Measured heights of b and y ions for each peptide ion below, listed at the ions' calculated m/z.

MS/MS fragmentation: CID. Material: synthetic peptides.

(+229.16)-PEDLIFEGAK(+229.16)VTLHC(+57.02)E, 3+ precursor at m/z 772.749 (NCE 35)
308.09(100) [y2],445.15(270) [y3],456.27(410) [b2],
558.23(140) [y4],571.29(270) [b3],593.83(340) [y8++],
622.34(190) [y9++],659.28(190) [y5],684.38(160) [b4],
686.86(300) [y10++],758.35(270) [y6],760.39(130) [y11++],
779.95(290) [b10++],797.46(180) [b5],816.93(30) [y12++],
829.48(280) [b11++],873.48(270) [y13++],880.01(649) [b12++],
930.99(20) [y14++],936.55(999) [b13++],944.53(90) [b6],
995.51(40) [y15++],1005.08(250) [b14++],1073.57(160) [b7],
1085.09(10) [b15++],1115.61(30) [y7],1130.59(20) [b8],
1186.65(10) [y8],1201.63(40) [b9],1243.67(40) [y9],
1372.71(20) [y10]

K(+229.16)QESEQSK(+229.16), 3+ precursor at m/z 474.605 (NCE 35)
188.64(10) [y1++],232.16(10) [y2++],243.67(30) [b2++],
296.19(180) [y3++],308.19(80) [b3++],351.70(230) [b4++],
360.71(70) [y4++],376.28(480) [y1],404.22(120) [y5++],
416.22(410) [b5++],463.31(999) [y2],480.25(30) [b6++],
486.32(190) [b2],523.77(559) [b7++],532.77(10) [y7++],
591.37(320) [y3],615.37(220) [b3],702.40(160) [b4],
720.41(40) [y4],807.44(10) [y5],831.44(140) [b5]

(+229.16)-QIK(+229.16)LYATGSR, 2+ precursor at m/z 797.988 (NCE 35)
319.17(62) [y3],358.23(531) [b1],420.22(187) [y4],
471.31(312) [b2],491.26(312) [y5],552.86(343) [b5++],
562.83(187) [y8++],588.38(406) [b6++],619.38(468) [y9++],
638.91(468) [b7++],654.32(375) [y6],667.42(281) [b8++],
710.93(999) [b9++],767.40(905) [y7],828.57(312) [b3],
941.65(406) [b4],1104.72(406) [b5],1124.66(500) [y8],
1175.76(250) [b6],1237.75(718) [y9],1276.80(219) [b7],
1333.82(125) [b8],1420.86(531) [b9]

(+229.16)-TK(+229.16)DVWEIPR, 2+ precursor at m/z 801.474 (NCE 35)
272.17(172) [y2],331.22(34) [b1],385.26(637) [y3],
451.79(52) [b4++],514.30(52) [y4],544.83(86) [b5++],
609.35(999) [b6++],636.37(86) [y8++],665.89(586) [b7++],
688.48(241) [b2],700.38(138) [y5],714.42(155) [b8++],
803.50(86) [b3],902.57(138) [b4],914.47(103) [y7],
1088.65(121) [b5],1217.69(706) [b6],1271.73(52) [y8],
1330.78(276) [b7],1427.83(103) [b8]

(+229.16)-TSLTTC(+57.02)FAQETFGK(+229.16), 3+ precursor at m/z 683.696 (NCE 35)
331.22(17) [b1],341.21(17) [y4++],376.28(250) [y1],
433.30(999) [y2],505.28(17) [y7++],531.33(50) [b3],
578.81(33) [y8++],580.37(366) [y3],632.38(100) [b4],
658.83(67) [y9++],709.35(33) [y10++],733.43(67) [b5],
810.46(117) [y5],859.93(17) [y13++],893.46(100) [b6],
938.51(33) [y6],1040.53(83) [b7],1111.57(117) [b8],
1239.62(33) [b9]

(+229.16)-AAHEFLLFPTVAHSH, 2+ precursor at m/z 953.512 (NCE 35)
301.21(40) [b1],372.24(80) [b2],380.17(60) [y3],
451.20(80) [y4],504.77(20) [y9++],506.29(160) [b7++],
509.30(90) [b3],550.27(40) [y5],561.31(20) [y10++],
579.83(140) [b8++],628.36(20) [b9++],638.35(190) [b4],
651.32(20) [y6],678.88(40) [b10++],699.36(20) [y12++],
728.41(20) [b11++],748.37(370) [y7],763.93(200) [b12++],
767.89(30) [y13++],785.41(200) [b5],803.41(20) [y14++],
832.46(370) [b13++],875.98(999) [b14++],895.44(260) [y8],
898.50(340) [b6],1008.53(160) [y9],1011.58(649) [b7],
1121.61(130) [y10],1158.65(909) [b8],1255.70(20) [b9],
1268.68(100) [y11],1356.75(40) [b10],1397.72(40) [y12],
1455.82(100) [b11],1526.86(220) [b12],1534.78(60) [y13],
1605.82(20) [y14],1663.92(30) [b13],1750.95(80) [b14]

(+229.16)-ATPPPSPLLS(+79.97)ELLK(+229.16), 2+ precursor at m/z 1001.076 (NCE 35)
301.21(100) [b1],376.28(150) [y1],402.26(340) [b2],
489.36(70) [y2],499.31(20) [b3],562.83(30) [y7++],
596.36(20) [b4],602.44(60) [y3],611.36(20) [y8++],
654.87(60) [y9++],693.41(20) [b5],703.40(160) [y10++],
731.49(120) [y4],751.93(999) [y11++],780.45(100) [b6],
800.45(230) [y12++],850.98(50) [y13++],877.50(40) [b7],
898.48(140) [y5],990.58(20) [b8],1103.67(50) [b9],
1124.65(90) [y7],1221.71(90) [y8],1270.66(20) [b10],
1308.74(50) [y9],1405.79(100) [y10],1502.84(330) [y11],
1512.79(20) [b12],1599.90(200) [y12],1625.88(30) [b13],
1700.94(10) [y13]

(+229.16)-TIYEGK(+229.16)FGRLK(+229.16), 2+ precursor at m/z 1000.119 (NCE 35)
331.22(120) [b1],376.28(150) [y1],444.30(200) [b2],
489.36(70) [y2],603.91(70) [y6++],607.37(240) [b3],
632.42(999) [y7++],645.46(80) [y3],696.94(90) [y8++],
702.48(400) [y4],736.41(589) [b4],755.94(559) [b9++],
778.47(280) [y9++],793.43(80) [b5],812.48(280) [b10++],
835.01(320) [y10++],849.55(230) [y5],1150.69(210) [b6],
1206.81(70) [y6],1263.83(959) [y7],1297.76(120) [b7],
1354.78(90) [b8],1392.87(330) [y8],1510.88(150) [b9],
1555.94(509) [y9],1623.96(140) [b10],1669.02(200) [y10]

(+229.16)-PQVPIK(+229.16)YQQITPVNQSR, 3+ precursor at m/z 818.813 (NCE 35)
455.28(258) [b2],457.76(32) [y8++],504.25(64) [y4],
554.35(419) [b3],561.38(290) [b6++],603.32(32) [y5],
642.91(161) [b7++],651.40(226) [b4],700.37(451) [y6],
706.94(516) [b8++],764.49(226) [b5],770.97(548) [b9++],
801.42(644) [y7],827.51(226) [b10++],845.98(129) [y12++],
878.03(580) [b11++],902.52(64) [y13++],914.51(193) [y8],
926.56(64) [b12++],951.04(999) [y14++],976.09(193) [b13++],
1000.58(226) [y15++],1033.11(97) [b14++],1042.56(193) [y9],
1064.61(64) [y16++],1097.14(64) [b15++],1121.74(64) [b6],
1140.66(322) [b16++],1170.62(64) [y10],1333.69(129) [y11]